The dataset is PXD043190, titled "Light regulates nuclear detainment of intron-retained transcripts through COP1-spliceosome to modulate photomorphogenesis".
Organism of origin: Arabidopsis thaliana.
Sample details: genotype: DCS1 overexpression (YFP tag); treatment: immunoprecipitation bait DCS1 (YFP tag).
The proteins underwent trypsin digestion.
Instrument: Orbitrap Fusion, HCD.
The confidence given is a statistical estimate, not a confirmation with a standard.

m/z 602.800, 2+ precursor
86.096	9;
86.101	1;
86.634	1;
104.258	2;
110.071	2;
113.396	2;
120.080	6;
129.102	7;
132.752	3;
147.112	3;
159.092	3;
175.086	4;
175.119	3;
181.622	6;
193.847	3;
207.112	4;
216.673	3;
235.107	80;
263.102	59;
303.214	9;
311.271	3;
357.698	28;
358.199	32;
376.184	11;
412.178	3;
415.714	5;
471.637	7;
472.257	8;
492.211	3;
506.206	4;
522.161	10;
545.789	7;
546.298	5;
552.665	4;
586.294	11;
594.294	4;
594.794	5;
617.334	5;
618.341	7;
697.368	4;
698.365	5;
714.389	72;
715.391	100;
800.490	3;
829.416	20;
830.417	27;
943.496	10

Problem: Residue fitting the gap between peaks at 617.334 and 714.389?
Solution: Taking the difference yields 97.055, in agreement with proline (P), residue mass 97.053.

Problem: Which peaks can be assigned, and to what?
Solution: y1 +K 147.11, y2 +R 303.21, y4 +QD 546.30, y5 +A 617.33, y6 +P 714.39, y6(2+) 357.70, y7 +D 829.42, b2 +DF 263.10, b3 +L 376.18, y1-H2O 129.10, y6-NH3 697.37, a2 235.11, immonium L/I 86.10, immonium F 120.08

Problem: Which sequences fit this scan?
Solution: DFLDPAQDRK - confident

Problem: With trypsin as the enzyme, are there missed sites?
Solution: Cleavage was missed after R9, for a total of 1.

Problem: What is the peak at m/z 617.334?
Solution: The signal at m/z 617.334 is annotated y5: the last 5 residues (AQDRK), charge 1+.

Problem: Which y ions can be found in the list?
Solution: y1, y2, y4, y5, y6 and y7.